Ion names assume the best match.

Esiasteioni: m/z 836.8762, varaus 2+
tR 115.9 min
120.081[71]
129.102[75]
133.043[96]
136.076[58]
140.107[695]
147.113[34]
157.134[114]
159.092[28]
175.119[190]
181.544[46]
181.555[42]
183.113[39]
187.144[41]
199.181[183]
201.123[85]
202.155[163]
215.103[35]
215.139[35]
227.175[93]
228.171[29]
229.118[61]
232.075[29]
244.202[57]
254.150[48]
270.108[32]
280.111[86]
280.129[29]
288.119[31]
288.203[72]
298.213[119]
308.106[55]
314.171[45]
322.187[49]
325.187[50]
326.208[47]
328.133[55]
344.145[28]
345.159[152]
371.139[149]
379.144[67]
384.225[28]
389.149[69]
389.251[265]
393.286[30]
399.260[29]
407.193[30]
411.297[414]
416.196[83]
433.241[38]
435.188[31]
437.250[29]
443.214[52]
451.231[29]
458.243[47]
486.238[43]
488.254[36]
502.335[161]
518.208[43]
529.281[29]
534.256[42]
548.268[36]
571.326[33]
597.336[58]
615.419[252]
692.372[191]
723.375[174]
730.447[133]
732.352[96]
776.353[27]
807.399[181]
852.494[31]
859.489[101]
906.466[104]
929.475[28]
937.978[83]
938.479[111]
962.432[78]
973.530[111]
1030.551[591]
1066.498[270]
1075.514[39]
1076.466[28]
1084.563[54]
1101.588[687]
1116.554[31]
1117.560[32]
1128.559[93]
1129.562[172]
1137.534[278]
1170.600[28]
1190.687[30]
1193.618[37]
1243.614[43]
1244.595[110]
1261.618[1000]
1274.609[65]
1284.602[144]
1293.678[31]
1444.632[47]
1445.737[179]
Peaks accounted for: 175.12 [y1 +R] | 322.19 [y2 +F] | 451.23 [y3 +E] | 692.37 [y5 +GK[+56.0262]] | 807.40 [y6 +D] | 906.47 [y7 +V] | 1066.50 [y8 +C[+57.0215]] | 1137.53 [y9 +A] | 1284.60 [y10 +F] | 1444.63 [y11 +C[+57.0215]] | 229.12 [b2 +EV] | 389.15 [b3 +C[+57.0215]] | 371.14 [b3-H2O] | 518.21 [b4-H2O] | 201.12 [a2] | 120.08 [imm. F] | 133.04 [imm. C(cam)]
Suggested sequence: EVC[+57.0215]FAC[+57.0215]VDGK[+56.0262]EFR
Estimated confidence: 90%
Modifications: carbamidomethylation on C3, carbamidomethylation on C6 and propionylation on K10
Molecular formula: C72H109N19O23S2
Theoretical neutral mass: 1671.7385 Da
Precursor mass error: -0.4 ppm
Intensity explained: 19%
Cleavages seen: 10 of 12
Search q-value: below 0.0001
Protein match: Clathrin heavy chain 1 (CLTC, Q00610)
Taxon: Homo sapiens
Measured neutral mass: 1671.738 Da
Residues whose order the peaks leave open: E1-V2, G9-K10

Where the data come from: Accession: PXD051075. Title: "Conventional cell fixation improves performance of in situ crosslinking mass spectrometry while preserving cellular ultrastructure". Species listed for the study: Escherichia coli and Homo sapiens. The sample: strain: A549; material: cells; treatment: no fixation; dose: 1 mM labeling reagent; time: 30 min labeling; medium: Ham's F-12K with 10% FBS. The proteins underwent trypsin digestion. Spectra were acquired by HCD fragmentation; the instrument was Orbitrap Eclipse.